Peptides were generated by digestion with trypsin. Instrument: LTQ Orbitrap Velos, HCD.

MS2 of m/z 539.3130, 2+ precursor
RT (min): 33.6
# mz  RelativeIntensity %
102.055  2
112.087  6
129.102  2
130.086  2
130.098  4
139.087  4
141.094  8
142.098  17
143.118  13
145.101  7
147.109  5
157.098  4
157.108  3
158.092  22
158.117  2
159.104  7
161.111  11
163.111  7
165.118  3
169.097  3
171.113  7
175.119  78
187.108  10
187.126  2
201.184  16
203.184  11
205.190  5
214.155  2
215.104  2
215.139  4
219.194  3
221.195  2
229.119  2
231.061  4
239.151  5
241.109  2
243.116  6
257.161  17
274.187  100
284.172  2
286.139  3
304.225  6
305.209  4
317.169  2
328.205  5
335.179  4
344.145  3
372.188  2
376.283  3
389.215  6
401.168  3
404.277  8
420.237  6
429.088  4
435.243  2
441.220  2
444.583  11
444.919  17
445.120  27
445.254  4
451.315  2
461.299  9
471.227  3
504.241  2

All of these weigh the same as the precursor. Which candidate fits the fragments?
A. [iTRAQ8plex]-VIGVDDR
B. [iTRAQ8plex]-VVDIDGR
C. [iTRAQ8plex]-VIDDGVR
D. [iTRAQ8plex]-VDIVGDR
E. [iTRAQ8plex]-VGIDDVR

E. Compare the matched b and y ions: 3 for A, 2 for B, 3 for C, 2 for D and 6 for E.

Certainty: confident
Fragment annotation: 175.119 y1, 274.187 y2, 389.215 y3, 504.241 y4, 404.277 b1, 461.299 b2, 157.108 y1-H2O, 158.092 y1-NH3, 257.161 y2-NH3, 372.188 y3-NH3, 376.283 a1, 143.118 internal-GI-CO, 171.113 internal-GI, 187.108 internal-DV-CO, 215.104 internal-DV, 229.119 internal-ID, 231.061 internal-DD, 286.139 internal-GID, 344.145 internal-IDD, 401.168 internal-GIDD, 112.087 immonium R-NH3, 305.209 tag ion